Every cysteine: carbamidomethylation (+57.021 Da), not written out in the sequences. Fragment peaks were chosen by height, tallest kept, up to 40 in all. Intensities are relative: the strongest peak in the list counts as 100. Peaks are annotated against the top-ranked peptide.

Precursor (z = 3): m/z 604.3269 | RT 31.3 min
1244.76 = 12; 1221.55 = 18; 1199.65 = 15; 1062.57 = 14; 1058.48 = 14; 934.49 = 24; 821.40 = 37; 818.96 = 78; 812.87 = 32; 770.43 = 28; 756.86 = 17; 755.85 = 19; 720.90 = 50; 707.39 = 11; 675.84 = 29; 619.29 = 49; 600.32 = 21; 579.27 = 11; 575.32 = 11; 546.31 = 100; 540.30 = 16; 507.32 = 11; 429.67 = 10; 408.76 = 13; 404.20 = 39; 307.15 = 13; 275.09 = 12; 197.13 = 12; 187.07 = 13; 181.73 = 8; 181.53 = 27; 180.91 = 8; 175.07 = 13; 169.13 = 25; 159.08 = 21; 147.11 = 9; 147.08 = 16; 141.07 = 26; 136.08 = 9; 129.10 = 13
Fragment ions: 821.40 [y7]; 934.49 [y8]; 1062.57 [y9]; 1199.65 [y10]; 600.32 [y10^2]; 720.90 [y12^2]; 770.43 [y13^2]; 818.96 [y14^2]; 546.31 [y14^3]; 575.32 [y15^3]; 175.07 [b2]; 147.08 [a2]
Proposed peptides: {"SSPVLQHKISETLESR": "90%"}
Modified residues: none; Elemental formula: C77H131N23O27; Monoisotopic mass: 1809.9585 Da; Error: +0.2 ppm; Cleavages seen: 8 of 15; Source protein: Girdin (CCDC88A, Q3V6T2); Residues: 1652-1667; Taxon: Homo sapiens; Neutral mass: 1809.959 Da

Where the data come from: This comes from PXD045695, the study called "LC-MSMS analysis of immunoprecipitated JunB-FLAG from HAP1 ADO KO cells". The sample was prepared from Homo sapiens. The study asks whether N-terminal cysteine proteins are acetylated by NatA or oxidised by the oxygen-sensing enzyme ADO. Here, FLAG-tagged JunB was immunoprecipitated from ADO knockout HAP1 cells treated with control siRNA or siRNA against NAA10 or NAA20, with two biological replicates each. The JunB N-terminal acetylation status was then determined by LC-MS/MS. Sample conditions: strain: HAP1; material: cells; genotype: ADO knockout, transfected with JUNB-FLAG plasmid; health: chronic myelogenous leukemia derived cell line; treatment: non-targeting control siRNA; dose: 25 nM siRNA; medium: IMDM; extract: JUNB-FLAG immunoprecipitation (Flag-Trap), Arg-C digest. The fragmentation method was HCD, and the measurements were made on Orbitrap Eclipse.